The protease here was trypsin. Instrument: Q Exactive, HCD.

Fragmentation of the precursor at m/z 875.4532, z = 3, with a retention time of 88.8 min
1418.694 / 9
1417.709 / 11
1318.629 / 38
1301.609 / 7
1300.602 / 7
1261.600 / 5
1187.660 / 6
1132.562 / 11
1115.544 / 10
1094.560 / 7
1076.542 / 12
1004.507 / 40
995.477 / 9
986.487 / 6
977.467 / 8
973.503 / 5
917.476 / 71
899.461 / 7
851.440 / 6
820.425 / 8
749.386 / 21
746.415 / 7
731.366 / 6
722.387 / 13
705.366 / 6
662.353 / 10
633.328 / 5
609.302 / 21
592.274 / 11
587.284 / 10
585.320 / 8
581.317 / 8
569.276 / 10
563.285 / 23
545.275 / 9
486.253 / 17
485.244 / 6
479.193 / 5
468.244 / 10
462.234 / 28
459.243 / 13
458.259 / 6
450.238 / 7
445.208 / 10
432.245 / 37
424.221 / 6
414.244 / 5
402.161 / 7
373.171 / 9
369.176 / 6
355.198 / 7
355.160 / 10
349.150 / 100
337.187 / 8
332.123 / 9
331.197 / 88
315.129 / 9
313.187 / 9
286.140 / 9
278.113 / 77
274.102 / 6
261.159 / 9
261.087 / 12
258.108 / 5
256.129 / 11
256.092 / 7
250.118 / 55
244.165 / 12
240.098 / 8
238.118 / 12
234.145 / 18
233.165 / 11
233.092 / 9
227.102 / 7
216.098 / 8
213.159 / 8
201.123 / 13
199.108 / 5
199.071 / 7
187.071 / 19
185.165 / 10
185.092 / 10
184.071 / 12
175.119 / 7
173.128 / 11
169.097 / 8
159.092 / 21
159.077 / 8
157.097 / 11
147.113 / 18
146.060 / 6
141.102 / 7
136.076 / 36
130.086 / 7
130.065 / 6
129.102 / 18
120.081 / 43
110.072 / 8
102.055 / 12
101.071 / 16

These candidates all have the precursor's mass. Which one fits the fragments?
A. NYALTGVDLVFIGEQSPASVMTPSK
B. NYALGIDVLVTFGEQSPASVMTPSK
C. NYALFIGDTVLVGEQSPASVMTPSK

The answer is C, NYALFIGDTVLVGEQSPASVMTPSK. Totals of matched b and y ions: 17 for A, 17 for B and 22 for C.

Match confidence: good, 90%
Marked peaks: Q immonium 101.071, E immonium 102.055, F immonium 120.081, y1-H2O 129.102, y1-NH3 130.086, Y immonium 136.076, internal PA-CO 141.102, y1 147.113, y3-H2O 2+ 157.097, internal AS 159.077, internal PA 169.097, internal TV-CO 173.128, internal SP 185.092, internal VL-CO 185.165, internal GE 187.071, internal TP 199.108, internal TV 201.123, internal VL 213.159, internal QS 216.098, internal LF-CO 233.165, y2 234.145, internal SPA-H2O 238.118, internal EQ-H2O 240.098, a2 250.118, internal GDT-H2O 256.092, internal SPA 256.129, internal EQ 258.108, b2-NH3 261.087, internal LF 261.159, internal GDT 274.102, b2 278.113, internal IGD 286.140, y3-H2O 313.187, internal GEQ 315.129, y3 331.197, b3-NH3 332.123, b3 349.150, internal PASV 355.198, internal GDTV 373.171, internal GEQS 402.161, y4 432.245, b4-NH3 445.208, y9-H2O 2+ 450.238, y9 2+ 459.243, b4 462.234, y5-H2O 545.275, y5 563.285, internal PASVMT 587.284, b5-NH3 592.274, b5 609.302, y6 662.353, b6-NH3 705.366, b6 722.387, y7 749.386, y8 820.425, y9-H2O 899.461, y9 917.476, b9-H2O 977.467, b9 995.477, y10 1004.507, b10-H2O 1076.542, b10 1094.560, y11-NH3 1115.544, y11 1132.562, y12 1261.600, y13-NH3 1301.609, y13 1318.629, y14 1417.709